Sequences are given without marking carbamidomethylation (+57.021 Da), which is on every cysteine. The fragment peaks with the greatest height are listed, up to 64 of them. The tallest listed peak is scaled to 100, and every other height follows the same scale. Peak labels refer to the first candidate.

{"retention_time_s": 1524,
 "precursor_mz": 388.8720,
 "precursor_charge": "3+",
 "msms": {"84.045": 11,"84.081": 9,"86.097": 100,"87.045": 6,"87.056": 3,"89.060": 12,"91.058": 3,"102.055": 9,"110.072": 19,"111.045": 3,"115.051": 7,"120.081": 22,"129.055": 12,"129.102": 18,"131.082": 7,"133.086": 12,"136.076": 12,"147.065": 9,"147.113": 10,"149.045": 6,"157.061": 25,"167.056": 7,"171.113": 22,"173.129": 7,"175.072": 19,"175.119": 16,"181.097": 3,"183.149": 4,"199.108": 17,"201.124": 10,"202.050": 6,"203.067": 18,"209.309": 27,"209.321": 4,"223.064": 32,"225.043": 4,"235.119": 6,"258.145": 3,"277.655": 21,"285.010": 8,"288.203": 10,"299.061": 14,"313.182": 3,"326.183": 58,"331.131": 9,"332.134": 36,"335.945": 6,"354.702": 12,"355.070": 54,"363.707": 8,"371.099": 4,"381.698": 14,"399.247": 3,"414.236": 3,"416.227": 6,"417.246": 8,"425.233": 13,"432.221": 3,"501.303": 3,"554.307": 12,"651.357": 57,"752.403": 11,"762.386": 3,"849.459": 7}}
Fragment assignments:
- y1 +R, 175.119
- y2 +I, 288.203
- y3 +E, 417.246
- y4 +H, 554.307
- y4++, 277.655
- y5 +P, 651.357
- y5++, 326.183
- y6 +T, 752.403
- y7 +P, 849.459
- y7++, 425.233
- b2 +SD, 203.067
- y7-H2O++, 416.227
- a2, 175.072
- internal-PT-CO, 171.113
- internal-PT-H2O, 181.097
- internal-PT, 199.108
- internal-PH, 235.119
- imm(E-H2O), 84.045
- imm(L/I), 86.097
- imm(E), 102.055
- imm(H), 110.072
Peptide: SDLPTPHEIR, probability 0.99
Modified residues: none | Calculated mass: 1163.5935 Da | Matched intensity: 49% | Protein's organism: Cupriavidus necator | Stretches of unproven order: S1-D2

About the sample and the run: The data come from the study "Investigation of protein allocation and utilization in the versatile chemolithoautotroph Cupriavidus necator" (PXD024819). The sample material stems from Cupriavidus necator H16. Sample conditions: strain: H16 (DSM 428); genome: GCA_000009285.2; material: whole cells; setting: chemostat steady state; medium: minimal medium, ammonium limitation (fructose carbon source); dilution rate: 0.20 per hour. The peptides result from digestion with trypsin. Which instrument and fragmentation? Q Exactive HF and HCD.